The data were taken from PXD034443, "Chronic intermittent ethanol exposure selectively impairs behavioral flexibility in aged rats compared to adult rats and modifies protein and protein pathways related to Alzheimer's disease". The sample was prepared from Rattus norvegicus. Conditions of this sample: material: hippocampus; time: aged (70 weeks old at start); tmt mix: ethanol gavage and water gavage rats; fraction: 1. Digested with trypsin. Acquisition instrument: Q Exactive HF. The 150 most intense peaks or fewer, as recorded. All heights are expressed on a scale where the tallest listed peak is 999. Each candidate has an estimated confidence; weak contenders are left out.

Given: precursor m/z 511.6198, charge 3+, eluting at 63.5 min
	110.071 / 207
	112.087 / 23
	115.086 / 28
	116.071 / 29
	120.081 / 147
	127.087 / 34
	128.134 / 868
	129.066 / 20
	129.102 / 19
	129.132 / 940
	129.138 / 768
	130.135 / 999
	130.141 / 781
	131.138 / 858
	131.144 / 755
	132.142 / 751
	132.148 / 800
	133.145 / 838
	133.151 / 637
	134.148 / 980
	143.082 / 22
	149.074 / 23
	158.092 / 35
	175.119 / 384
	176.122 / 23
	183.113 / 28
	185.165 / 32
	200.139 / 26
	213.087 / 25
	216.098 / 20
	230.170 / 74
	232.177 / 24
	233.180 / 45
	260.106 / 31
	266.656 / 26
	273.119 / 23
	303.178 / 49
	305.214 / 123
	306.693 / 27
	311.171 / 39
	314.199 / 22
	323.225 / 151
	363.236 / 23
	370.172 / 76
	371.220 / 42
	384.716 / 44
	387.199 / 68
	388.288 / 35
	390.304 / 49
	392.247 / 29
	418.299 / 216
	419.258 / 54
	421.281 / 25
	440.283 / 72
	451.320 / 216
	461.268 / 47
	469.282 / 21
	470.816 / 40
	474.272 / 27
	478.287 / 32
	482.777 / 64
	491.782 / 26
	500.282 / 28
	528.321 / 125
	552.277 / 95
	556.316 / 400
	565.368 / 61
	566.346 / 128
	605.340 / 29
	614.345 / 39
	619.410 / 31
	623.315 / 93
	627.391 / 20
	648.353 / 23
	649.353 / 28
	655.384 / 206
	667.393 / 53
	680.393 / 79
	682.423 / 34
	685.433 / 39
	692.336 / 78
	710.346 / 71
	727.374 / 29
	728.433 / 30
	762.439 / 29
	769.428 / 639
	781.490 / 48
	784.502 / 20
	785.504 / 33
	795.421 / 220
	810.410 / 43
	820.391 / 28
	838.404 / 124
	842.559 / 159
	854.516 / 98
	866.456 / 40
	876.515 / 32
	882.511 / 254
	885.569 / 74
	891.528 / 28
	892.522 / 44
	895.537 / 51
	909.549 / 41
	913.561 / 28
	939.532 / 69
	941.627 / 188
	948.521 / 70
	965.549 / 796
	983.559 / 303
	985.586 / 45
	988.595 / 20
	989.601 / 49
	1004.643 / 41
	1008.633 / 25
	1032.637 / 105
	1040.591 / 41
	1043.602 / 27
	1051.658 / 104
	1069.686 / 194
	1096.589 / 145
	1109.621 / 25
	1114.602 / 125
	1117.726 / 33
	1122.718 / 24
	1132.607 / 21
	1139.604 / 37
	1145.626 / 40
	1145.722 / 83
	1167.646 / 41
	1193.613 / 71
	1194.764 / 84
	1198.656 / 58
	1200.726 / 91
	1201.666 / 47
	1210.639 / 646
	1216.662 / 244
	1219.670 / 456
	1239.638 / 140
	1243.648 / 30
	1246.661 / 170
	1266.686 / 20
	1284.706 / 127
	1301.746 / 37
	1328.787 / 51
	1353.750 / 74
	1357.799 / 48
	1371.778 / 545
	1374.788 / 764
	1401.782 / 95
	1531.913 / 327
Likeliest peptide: (tmtpro)-LFDDATDK(tmtpro) [0.90]
PTMs: a TMTpro tag on the N-terminus and a TMTpro tag on K8; Error: -0.2 ppm; Matched intensity: 48%; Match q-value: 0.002; Precursor neutral mass: 1531.838 Da; Order taken from the database: none
Matched peaks:
| m/z | ion |
|---|---|
| 120.081 | imm. F |
| 128.134 | reporter ion |
| 129.132 | reporter ion |
| 129.138 | reporter ion |
| 130.135 | reporter ion |
| 130.141 | reporter ion |
| 131.138 | reporter ion |
| 131.144 | reporter ion |
| 132.142 | reporter ion |
| 132.148 | reporter ion |
| 133.145 | reporter ion |
| 133.151 | reporter ion |
| 134.148 | reporter ion |
| 305.214 | intact tag |
| 390.304 | a1 |
| 418.299 | b1 |
| 451.320 | y1 |
| 565.368 | b2 |
| 566.346 | y2 |
| 667.393 | y3 |
| 680.393 | b3 |
| 795.421 | b4 |
| 866.456 | b5 |